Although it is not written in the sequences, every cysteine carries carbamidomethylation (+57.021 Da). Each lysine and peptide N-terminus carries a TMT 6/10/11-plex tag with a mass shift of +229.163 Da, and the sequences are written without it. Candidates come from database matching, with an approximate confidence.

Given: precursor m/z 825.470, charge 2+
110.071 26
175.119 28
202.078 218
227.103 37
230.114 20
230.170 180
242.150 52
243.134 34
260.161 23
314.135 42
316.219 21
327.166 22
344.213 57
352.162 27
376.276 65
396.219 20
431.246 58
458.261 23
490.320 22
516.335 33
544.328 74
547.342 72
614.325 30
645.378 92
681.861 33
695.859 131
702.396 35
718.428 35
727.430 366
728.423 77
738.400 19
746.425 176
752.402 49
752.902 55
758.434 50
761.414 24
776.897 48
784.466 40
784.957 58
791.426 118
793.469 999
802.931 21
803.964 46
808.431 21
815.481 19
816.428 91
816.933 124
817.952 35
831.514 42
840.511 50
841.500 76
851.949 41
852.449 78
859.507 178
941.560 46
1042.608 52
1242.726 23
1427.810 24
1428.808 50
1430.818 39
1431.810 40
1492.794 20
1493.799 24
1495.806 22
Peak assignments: whole tag (230.170), a1 (316.219), b1 (344.213), y1 (376.276), y6(2+) (396.219), b2 (431.246), y3 (490.320), a3 (516.335), b3 (544.328), y4 (547.342), b4 (645.378), a5 (718.428), y6-CH4SO (727.430), b5-H2O (728.423), b5 (746.425), y6 (791.426), precursor-CH4SO(2+) (793.469), a6 (831.514), y7-CH4SO (840.511), b6-H2O (841.500), b6 (859.507), y8-CH4SO (941.560), y9-CH4SO (1042.608), y11-CH4SO (1242.726)
Putative IDs:
1. NSLTTLPM[Oxidation]GGGK - 99%
Mods: oxidation on M8
Theoretical neutral mass: 1648.9224 Da
Share of listed intensity explained: 62%
Cleavages seen: 9 of 11
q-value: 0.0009
Precursor neutral mass: 1648.925 Da
Order taken from the database: P7-M8

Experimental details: The sample was prepared from Chryseobacterium sp. P567. Conditions of this sample: strain: WX1; material: cells; time: 24 h; medium: doxycycline degradation medium. The proteins had been digested by trypsin. MS2 spectra: HCD, acquired on Orbitrap Exploris 480.